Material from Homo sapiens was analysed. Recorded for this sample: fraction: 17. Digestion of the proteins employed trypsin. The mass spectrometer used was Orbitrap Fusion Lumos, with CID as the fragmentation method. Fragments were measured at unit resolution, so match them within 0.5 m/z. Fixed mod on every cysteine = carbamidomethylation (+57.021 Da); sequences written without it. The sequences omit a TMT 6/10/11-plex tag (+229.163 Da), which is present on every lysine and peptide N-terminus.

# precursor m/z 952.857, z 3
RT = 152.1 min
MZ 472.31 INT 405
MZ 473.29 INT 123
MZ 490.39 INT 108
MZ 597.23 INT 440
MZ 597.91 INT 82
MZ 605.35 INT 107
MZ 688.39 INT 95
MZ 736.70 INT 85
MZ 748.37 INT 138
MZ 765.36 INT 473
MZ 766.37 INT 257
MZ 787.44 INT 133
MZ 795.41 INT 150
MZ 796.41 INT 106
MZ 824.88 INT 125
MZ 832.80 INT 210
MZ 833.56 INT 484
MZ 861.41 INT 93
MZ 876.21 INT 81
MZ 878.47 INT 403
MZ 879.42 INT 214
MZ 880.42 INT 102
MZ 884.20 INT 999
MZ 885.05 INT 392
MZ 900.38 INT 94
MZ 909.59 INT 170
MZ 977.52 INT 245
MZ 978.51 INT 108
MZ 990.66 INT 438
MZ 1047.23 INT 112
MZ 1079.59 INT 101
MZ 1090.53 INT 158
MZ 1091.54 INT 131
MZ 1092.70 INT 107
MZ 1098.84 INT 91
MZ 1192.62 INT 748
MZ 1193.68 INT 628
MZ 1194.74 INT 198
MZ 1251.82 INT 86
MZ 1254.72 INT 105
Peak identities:
m/z 884.20: b(14)(2+)
m/z 1192.62: b(9)
m/z 1193.68: b(9) isotope
m/z 765.36: y(4)
m/z 472.31: b(2)
m/z 878.47: y(5)
m/z 766.37: y(4) isotope
m/z 977.52: y(6)
m/z 879.42: y(5) isotope
m/z 832.80: y(12)(2+)
m/z 1090.53: y(7)
m/z 795.41: b(5)
m/z 748.37: y(4)-NH3
m/z 1091.54: y(7) isotope
m/z 490.39: y(2)
m/z 978.51: y(6) isotope
m/z 605.35: y(3)
m/z 1079.59: b(8)
m/z 861.41: y(5)-NH3
Putative peptide: EIPPELGNLPSLNYLVLCDNK
ID confidence: 99%
Molecular formula: C123[13C]8H212N28[15N]2O38S; Theoretical neutral mass: 2855.5509 Da; Cleavages seen: 10 of 20; Source protein: Leucine-rich repeat-containing protein 58 (LRRC58, Q96CX6); Location: 180-200; Protein's organism: Homo sapiens; Precursor neutral mass: 2855.549 Da; Residues the ladder does not order: E1-I2, P3-E5, L6-N8, P10-Y14, N20-K21